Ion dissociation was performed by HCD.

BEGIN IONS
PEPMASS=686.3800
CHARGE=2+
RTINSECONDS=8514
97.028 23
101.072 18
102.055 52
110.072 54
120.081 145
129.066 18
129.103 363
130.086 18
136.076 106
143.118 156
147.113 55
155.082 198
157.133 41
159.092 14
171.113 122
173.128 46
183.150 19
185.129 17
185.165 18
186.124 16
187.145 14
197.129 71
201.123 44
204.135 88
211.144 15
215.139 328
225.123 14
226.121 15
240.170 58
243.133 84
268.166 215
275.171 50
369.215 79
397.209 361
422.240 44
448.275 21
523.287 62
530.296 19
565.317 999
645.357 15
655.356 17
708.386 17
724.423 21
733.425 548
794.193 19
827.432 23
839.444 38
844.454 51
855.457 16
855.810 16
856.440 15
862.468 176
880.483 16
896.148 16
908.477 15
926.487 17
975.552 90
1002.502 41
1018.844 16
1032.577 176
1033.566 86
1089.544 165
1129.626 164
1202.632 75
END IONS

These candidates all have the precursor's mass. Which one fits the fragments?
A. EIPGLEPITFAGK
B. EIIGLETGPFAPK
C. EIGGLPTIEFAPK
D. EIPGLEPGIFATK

Final answer: A, EIPGLEPITFAGK. b and y ions matched in the spectrum: 13 for A, 5 for B, 4 for C and 9 for D.

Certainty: 99%
Fragment assignments: 101.072 AG-28 internal; 102.055 a1; 120.081 F immonium; 129.066 AG internal; 129.103 y1-18; 130.086 y1-17; 147.113 y1; 155.082 PG internal; 183.150 IP-28 internal; 186.124 y2-18; 204.135 y2; 211.144 IP internal; 215.139 a2; 225.123 b2-18; 243.133 b2; 268.166 IPG internal; 275.171 y3; 369.215 a4; 397.209 b4; 422.240 y4; 523.287 y5; 530.296 PITFA internal; 565.317 y11(2+); 733.425 y7; 844.454 y8-18; 862.468 y8; 975.552 y9; 1032.577 y10; 1129.626 y11
Probable co-eluting peptide: AVISYDYLTSLK (2+, m/z 686.87): 171.113 b2; 448.275 y4; 724.423 y6; 1089.544 y9; 1202.632 y10